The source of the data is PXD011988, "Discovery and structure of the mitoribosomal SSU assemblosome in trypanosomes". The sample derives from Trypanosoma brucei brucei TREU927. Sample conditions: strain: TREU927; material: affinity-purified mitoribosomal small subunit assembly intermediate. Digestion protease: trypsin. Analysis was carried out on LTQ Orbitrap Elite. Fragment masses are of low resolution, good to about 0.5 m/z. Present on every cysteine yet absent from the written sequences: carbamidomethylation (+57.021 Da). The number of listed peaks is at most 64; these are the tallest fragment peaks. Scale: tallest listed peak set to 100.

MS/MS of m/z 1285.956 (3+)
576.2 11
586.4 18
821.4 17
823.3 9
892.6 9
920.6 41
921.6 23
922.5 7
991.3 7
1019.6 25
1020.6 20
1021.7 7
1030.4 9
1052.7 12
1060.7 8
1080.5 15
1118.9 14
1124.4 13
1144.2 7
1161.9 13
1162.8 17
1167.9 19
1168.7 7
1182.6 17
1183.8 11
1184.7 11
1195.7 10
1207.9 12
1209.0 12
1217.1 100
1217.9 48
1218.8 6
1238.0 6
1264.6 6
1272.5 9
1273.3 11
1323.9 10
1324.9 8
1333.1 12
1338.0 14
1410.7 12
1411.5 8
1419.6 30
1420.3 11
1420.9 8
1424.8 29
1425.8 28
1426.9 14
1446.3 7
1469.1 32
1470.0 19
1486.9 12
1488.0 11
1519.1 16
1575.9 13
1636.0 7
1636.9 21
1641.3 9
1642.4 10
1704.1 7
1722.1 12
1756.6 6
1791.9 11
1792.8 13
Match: [Gln->pyro-Glu]-QPHTEMNVVYLEPGCHFLSFYGVDHTIDVLVQK
Probability correct: 90%
Formula: C176H259N43O51S2
Monoisotopic mass: 3854.8437 Da
Matched intensity: 43%
Backbone bonds with an ion: 12 of 32
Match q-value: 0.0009
Precursor neutral mass: 3854.846 Da
Interpreted peaks:
  586.4 y5+
  821.4 b7+
  892.6 a8+ or y23+++
  920.6 b8+
  921.6 b8+ isotope
  991.3 y17++
  1019.6 b9+
  1020.6 b9+ isotope
  1052.7 y9+
  1161.9 b30+++
  1167.9 y10+
  1182.6 b10+
  1183.8 b10+ isotope
  1323.9 y12+
  1324.9 y12+ isotope
  1338.0 y23++
  1419.6 y24++
  1424.8 b12+
  1425.8 b12+ isotope
  1469.1 y25++
  1486.9 y13+
  1488.0 y13+ isotope
  1636.0 b28++
  1704.1 y15-NH3+